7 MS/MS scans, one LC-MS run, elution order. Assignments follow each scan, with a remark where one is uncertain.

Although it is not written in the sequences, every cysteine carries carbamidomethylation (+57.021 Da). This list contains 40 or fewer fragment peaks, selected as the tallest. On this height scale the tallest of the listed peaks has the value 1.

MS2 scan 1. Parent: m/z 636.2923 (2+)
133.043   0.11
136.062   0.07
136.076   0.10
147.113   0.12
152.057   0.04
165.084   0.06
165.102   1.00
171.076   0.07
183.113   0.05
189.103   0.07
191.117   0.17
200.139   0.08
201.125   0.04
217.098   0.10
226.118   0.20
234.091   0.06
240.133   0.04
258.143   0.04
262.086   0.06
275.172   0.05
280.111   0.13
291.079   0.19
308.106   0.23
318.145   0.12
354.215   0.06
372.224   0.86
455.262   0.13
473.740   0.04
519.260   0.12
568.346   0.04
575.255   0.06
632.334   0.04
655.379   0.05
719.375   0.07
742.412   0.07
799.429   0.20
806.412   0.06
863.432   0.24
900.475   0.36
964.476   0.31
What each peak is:
ion	m/z
y3	372.224
y9-64	900.475
y9	964.476
y8	863.432
b2	308.106
y8-64	799.429
y4-64	455.262
a2	280.111
y4	519.260
y1	147.113
Imm-C(cam)	133.043
y6	719.375
y7-64	742.412
y7	806.412
y3-18	354.215
y2	275.172
y6-64	655.379
y5-64	568.346
y9-18^2	473.740
y2-17	258.143
Leading candidate: FCTGSSIM(+15.99)PQK (prob. 99%)
Formula: C53H86N14O18S2
Precursor error: +1.1 ppm
Bond coverage: 8 of 10
Residues whose order the peaks leave open: F1-C2, S6-I7

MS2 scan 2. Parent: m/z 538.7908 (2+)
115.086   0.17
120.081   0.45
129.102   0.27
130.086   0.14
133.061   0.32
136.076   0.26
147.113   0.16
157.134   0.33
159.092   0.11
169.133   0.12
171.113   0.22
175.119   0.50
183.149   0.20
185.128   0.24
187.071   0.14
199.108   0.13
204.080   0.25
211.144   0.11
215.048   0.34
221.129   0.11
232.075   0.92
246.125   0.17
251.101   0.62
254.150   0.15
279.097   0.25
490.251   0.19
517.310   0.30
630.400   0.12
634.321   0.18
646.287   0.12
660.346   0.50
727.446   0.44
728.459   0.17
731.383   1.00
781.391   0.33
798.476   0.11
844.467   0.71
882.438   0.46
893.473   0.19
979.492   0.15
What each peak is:
ion	m/z
a2	251.101
y1	175.119
y7	727.446
y5	517.310
Imm-Y	136.076
b2	279.097
y6	630.400
y8	798.476
Leading candidate: DYAPLTALGR (prob. 99%)
Formula: C48H77N13O15
Precursor error: +0.8 ppm
Bond coverage: 5 of 9
Residues whose order the peaks leave open: D1-Y2, T6-G9

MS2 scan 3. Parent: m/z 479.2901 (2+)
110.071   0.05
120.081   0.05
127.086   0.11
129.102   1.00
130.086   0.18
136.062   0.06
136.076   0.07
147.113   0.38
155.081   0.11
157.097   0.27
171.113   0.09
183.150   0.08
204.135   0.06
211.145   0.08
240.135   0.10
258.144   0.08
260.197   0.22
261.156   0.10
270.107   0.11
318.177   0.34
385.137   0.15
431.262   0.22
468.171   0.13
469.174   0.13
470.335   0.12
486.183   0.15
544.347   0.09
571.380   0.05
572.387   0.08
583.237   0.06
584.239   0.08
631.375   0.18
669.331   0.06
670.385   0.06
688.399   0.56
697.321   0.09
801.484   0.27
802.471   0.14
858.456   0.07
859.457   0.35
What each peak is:
ion	m/z
a2	129.102
y8	688.399
y1	147.113
y4	318.177
b2	157.097
y9	801.484
y5	431.262
y7	631.375
y1-17	130.086
y3	261.156
LGS-18 internal	240.135
y6	544.347
LG internal	171.113
LGS internal	258.144
y8-18	670.385
y2	204.135
Leading candidate: GVLGSLLGGGK (prob. 99%)
Formula: C42H76N12O13
Precursor error: +0.2 ppm
Bond coverage: 9 of 10
Residues whose order the peaks leave open: G1-V2

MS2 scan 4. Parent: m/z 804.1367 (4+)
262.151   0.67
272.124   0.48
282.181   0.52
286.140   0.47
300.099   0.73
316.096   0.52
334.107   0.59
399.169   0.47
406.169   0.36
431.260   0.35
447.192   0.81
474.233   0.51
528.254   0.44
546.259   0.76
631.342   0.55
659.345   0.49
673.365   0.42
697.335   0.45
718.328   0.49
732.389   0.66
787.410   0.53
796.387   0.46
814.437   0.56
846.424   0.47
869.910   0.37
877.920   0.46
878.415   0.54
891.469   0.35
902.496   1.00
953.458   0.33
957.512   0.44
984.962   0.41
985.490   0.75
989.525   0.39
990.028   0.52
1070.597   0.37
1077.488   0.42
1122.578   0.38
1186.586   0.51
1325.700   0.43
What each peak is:
ion	m/z
y9	902.496
y7	732.389
y6	631.342
y15^2+i	878.415
y11	1186.586
VDG internal	272.124
DGL internal	286.140
y14^2	796.387
y15^2	877.920
y17^2	984.962
y4	431.260
Leading candidate: LVDSM(+15.99)IVDGLWDVYNQYHM(+15.99)GITAENVAK (prob. 50%) / LVDSMIVDGLW(+15.99)DVYNQYHM(+15.99)GITAENVAK (prob. 40%)

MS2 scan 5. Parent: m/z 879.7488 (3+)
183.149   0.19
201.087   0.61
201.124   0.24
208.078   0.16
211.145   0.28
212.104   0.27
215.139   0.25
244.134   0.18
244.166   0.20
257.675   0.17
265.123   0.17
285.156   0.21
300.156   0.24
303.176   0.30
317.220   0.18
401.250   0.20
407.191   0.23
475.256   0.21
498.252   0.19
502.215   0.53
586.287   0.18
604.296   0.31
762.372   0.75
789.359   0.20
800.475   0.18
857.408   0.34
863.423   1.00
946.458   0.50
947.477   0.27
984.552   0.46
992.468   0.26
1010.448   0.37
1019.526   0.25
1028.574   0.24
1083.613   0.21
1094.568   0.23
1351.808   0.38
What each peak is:
ion	m/z
y9	863.423
y8	762.372
b2	201.087
b5	502.215
y10-64	946.458
y10	1010.448
b9	857.408
y6	604.296
y3	303.176
b3	300.156
VAN internal	285.156
y5	475.256
y6-18	586.287
Leading candidate: AEVSDVANAVLDGTDAVM(+15.99)TSAETAAGR (prob. 90%)
Formula: C106H177N31O45S
Precursor error: +0.4 ppm
Bond coverage: 10 of 26
Residues whose order the peaks leave open: A1-E2, S4-D5, V6-A9, V10-V17, S20-A21, T23-A24, A25-R27

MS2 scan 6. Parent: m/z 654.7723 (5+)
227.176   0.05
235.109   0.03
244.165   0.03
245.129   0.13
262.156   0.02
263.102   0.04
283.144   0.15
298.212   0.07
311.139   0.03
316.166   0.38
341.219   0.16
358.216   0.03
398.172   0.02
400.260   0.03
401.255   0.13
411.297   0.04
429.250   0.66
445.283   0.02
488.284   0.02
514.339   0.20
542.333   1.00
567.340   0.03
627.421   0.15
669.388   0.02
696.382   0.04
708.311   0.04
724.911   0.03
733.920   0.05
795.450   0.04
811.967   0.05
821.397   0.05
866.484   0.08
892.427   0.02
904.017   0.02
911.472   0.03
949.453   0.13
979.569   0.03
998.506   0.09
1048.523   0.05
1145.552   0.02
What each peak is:
ion	m/z
b9^3	341.219
y8	866.484
b16^2	811.967
b14^2	733.920
y6	696.382
y7	795.450
b14-18^2	724.911
y5	567.340
y9	979.569
b13^2	669.388
b18^2	904.017
Leading candidate: KKRPDAVIIATGSEVGLAVGAADALAVEGVHVR (prob. 90%)
Formula: C143H245N43O44
Precursor error: -0.1 ppm
Bond coverage: 10 of 32
Residues whose order the peaks leave open: K1-I9, A10-S13, V15-G16, L17-A18, V19-A24, G29-R33

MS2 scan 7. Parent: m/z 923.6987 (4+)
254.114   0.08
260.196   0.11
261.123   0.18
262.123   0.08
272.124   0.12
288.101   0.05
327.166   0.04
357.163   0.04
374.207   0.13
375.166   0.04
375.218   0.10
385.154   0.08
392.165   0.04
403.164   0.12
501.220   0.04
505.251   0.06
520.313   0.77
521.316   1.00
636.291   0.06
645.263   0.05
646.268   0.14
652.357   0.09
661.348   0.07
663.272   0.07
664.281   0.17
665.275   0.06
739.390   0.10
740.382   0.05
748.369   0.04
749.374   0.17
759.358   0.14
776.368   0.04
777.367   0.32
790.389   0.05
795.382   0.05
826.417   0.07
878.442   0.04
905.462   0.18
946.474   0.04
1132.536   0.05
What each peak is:
ion	m/z
y6	661.348
y4	505.251
y7	790.389
b3-18	288.101
y11	1132.536
y9	946.474
y3	392.165
Leading candidate: SMSIPVIASGGLSNMADIDQLCAVEGEGVEGVICGR (prob. 60%)

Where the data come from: The specimen is from Cupriavidus metallidurans CH34. Sample conditions: medium: Tris-buffered mineral salt medium with sodium gluconate. Digestion of the proteins employed trypsin. Fragmentation was carried out by HCD, with Orbitrap Exploris 480 as the instrument.